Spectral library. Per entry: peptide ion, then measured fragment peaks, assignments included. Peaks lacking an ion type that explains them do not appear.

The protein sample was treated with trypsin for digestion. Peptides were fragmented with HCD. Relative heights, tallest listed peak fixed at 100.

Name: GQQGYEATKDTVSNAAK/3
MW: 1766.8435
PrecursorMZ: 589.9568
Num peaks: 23
129.102 100 y1-H2O
130.086 24 y1-NH3
136.076 51 imm(Y)
147.113 31 y1
158.093 10 a2
168.076 9 b2-H2O
169.061 46 b2-NH3
186.087 41 b2
200.139 5 y2-H2O
201.123 6 y2-NH3
218.149 22 y2
273.120 6 internal SNA
289.187 9 y3
297.119 7 b3-NH3
332.124 7 internal GYE-H2O
349.151 6 internal QGY
350.136 6 internal GYE
403.231 7 y4
490.262 17 y5
690.378 11 y7
805.406 19 y8
933.497 6 y9
1034.541 6 y10
How sure: near certain

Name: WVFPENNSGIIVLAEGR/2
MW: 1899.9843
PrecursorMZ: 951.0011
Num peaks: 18
158.093 17 y1-NH3
159.091 36 imm(W)
175.119 69 y1
232.140 31 y2
258.161 100 a2
286.156 46 b2
341.145 15 internal PEN
432.223 16 y4
545.307 22 y5
644.375 18 y6
757.460 29 y7
927.565 25 y9
1014.599 18 y10
1128.635 15 y11
1242.678 28 y12
1371.724 14 y13
1468.776 67 y14
1615.836 17 y15
How sure: near certain